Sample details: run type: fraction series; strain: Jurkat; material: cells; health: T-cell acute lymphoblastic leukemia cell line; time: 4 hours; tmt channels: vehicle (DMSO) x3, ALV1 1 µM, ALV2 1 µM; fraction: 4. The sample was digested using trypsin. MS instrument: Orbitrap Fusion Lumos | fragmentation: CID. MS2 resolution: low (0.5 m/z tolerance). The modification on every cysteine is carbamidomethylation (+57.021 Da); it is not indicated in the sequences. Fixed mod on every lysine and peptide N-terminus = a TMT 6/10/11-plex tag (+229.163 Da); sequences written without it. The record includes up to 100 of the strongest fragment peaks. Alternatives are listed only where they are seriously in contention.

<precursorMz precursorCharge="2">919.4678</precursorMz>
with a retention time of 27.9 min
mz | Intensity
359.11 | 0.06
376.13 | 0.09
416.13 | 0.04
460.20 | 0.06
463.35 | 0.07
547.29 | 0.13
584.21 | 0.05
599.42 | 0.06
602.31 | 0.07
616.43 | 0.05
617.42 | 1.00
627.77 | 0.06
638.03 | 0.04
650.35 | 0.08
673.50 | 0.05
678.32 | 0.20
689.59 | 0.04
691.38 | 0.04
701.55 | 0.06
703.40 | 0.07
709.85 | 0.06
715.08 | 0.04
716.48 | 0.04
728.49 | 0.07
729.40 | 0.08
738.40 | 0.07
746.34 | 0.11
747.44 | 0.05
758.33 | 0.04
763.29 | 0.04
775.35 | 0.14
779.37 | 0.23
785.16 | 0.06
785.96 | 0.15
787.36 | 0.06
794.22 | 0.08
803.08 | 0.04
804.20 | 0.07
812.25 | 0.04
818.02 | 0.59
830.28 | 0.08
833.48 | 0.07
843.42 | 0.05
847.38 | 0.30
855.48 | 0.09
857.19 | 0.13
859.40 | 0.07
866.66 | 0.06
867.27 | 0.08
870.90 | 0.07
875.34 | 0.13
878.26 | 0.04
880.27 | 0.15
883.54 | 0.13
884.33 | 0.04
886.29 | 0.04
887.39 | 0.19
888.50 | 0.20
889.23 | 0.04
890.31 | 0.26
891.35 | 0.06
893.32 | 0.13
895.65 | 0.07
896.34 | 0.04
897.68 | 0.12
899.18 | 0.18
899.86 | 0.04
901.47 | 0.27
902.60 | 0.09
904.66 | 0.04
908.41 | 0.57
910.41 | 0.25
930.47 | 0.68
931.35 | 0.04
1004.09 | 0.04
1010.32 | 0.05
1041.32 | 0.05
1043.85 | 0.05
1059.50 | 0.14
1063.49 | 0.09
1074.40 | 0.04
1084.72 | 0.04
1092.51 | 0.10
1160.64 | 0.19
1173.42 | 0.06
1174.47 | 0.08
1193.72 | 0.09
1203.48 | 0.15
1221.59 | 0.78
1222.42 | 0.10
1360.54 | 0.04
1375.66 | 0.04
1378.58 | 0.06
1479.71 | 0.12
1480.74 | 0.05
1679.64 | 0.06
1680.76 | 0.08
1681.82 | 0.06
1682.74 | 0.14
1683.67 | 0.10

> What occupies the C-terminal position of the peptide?
K, that is, lysine.

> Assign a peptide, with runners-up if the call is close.
ETSMTEPSEPGSK
Certainty: confident

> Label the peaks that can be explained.
b1 = 359.11, y1 = 376.13, b2 = 460.20, y2 = 463.35, b3 = 547.29, y4-H2O = 599.42, y4 = 617.42, a4 = 650.35, b4 = 678.32, y5-H2O = 728.49, y5-NH3 = 729.40, y5 = 746.34, y5 iso1 = 747.44, b5 = 779.37, y6 = 833.48, b6-H2O = 890.31, b6-H2O iso1 = 891.35, b6 = 908.41, p-H2O^2 = 910.41, y7 = 930.47, y7 iso1 = 931.35, y8 = 1059.50, b8-H2O = 1074.40, b8 = 1092.51, y9 = 1160.64, b9-H2O = 1203.48, b9 = 1221.59, b9 iso1 = 1222.42, b11 = 1375.66, y11 = 1378.58, y12 = 1479.71, y12 iso1 = 1480.74